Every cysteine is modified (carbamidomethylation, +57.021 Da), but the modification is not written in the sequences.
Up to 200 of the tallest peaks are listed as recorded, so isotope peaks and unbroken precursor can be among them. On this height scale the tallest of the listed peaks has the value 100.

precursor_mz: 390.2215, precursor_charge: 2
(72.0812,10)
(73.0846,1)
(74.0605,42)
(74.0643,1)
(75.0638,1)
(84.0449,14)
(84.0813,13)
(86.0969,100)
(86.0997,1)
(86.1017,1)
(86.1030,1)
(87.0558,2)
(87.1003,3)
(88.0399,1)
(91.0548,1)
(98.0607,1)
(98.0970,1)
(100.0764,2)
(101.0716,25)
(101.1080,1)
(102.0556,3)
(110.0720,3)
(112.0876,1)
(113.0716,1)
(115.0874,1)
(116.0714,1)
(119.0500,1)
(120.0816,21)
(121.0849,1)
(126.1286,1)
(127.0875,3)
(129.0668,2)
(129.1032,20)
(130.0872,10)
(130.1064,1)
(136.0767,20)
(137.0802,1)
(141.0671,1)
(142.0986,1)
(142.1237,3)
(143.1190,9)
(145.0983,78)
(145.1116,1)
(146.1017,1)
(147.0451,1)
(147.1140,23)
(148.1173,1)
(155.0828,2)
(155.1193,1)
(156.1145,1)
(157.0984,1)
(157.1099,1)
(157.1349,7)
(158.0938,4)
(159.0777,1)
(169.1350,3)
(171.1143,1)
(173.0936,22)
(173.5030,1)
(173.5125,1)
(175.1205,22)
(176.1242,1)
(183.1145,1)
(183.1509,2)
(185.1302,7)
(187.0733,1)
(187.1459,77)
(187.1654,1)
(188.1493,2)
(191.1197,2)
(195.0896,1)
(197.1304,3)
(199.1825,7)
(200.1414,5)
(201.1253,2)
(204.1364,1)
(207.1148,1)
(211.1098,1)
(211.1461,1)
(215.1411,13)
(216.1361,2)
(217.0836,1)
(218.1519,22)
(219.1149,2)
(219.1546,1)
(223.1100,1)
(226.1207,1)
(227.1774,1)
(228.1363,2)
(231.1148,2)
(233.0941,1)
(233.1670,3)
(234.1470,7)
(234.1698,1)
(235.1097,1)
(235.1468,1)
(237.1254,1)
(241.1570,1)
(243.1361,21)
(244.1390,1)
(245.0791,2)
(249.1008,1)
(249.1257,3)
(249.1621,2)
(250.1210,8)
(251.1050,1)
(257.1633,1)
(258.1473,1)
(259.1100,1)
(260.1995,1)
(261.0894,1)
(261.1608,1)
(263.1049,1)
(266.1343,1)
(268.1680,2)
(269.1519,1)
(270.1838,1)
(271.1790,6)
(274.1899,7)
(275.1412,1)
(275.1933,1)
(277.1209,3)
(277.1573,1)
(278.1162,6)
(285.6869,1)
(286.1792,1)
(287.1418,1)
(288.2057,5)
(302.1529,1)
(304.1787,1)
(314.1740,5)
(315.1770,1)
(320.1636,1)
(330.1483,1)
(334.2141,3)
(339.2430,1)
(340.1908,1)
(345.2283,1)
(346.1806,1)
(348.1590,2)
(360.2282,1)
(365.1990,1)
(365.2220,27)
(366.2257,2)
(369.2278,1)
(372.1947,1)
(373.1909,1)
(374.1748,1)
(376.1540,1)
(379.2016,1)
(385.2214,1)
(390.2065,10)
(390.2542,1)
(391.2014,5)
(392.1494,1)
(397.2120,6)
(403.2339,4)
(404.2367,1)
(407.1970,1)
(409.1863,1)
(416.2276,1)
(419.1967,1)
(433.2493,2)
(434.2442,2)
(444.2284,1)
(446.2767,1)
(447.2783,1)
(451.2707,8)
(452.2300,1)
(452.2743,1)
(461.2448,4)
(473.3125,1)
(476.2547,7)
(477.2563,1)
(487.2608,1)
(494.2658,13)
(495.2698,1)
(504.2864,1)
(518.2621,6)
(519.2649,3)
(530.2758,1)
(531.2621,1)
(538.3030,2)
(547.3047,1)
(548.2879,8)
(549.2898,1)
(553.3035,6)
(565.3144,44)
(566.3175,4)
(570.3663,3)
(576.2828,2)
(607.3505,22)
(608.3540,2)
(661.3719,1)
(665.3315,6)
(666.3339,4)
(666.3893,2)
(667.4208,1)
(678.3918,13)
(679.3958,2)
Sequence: TALEFAK (0.99)
Calculated mass: 778.4225 Da
Precursor error: +7.6 ppm
Bond coverage: 6 of 6
Observed mass: 778.428 Da
Order not shown by the fragments: none
Fragment ions: a1 at 74.0605, a1 iso1 at 75.0638, immonium E-H2O at 84.0449, immonium K-NH3 at 84.0813, immonium L/I at 86.0969, immonium K at 101.1080, immonium E at 102.0556, immonium F at 120.0816, immonium F iso1 at 121.0849, y1-H2O at 129.1032, y1-NH3 at 130.0872, y1-H2O iso1 at 130.1064, a2 at 145.0983, a2 iso1 at 146.1017, y1 at 147.1140, y1 iso1 at 148.1173, b2-H2O at 155.0828, AL-CO internal at 157.1349, b2 at 173.0936, AL internal at 185.1302, FA-CO internal at 191.1197, y2-H2O at 200.1414, y2-NH3 at 201.1253, LE-CO internal at 215.1411, y2 at 218.1519, FA internal at 219.1149, y2 iso1 at 219.1546, LE internal at 243.1361, LE internal iso1 at 244.1390, EF-CO internal at 249.1257, EF-H2O internal at 259.1100, b3-H2O at 268.1680, EF internal at 277.1209, b3 at 286.1792, y5++ at 304.1787, ALE internal at 314.1740, ALE internal iso1 at 315.1770, EFA-H2O internal at 330.1483, EFA internal at 348.1590, y3 at 365.2220, y3 iso1 at 366.2257, LEF-H2O internal at 372.1947, LEF internal at 390.2065, b4-H2O at 397.2120, ALEF internal at 461.2448, y4-H2O at 476.2547, y4-H2O iso1 at 477.2563, y4 at 494.2658, y4 iso1 at 495.2698, y5 at 607.3505, y5 iso1 at 608.3540, y6 at 678.3918, y6 iso1 at 679.3958

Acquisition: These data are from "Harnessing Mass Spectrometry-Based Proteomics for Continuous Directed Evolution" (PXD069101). Species: Saccharomyces cerevisiae. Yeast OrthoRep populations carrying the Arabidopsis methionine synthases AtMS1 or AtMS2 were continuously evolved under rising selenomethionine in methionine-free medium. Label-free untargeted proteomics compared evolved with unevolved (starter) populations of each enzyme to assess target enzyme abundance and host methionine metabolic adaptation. Recorded for this sample: method: nano C18 LC, Orbitrap Fusion DDA, label-free. The digestion used trypsin. Ion dissociation was performed by HCD.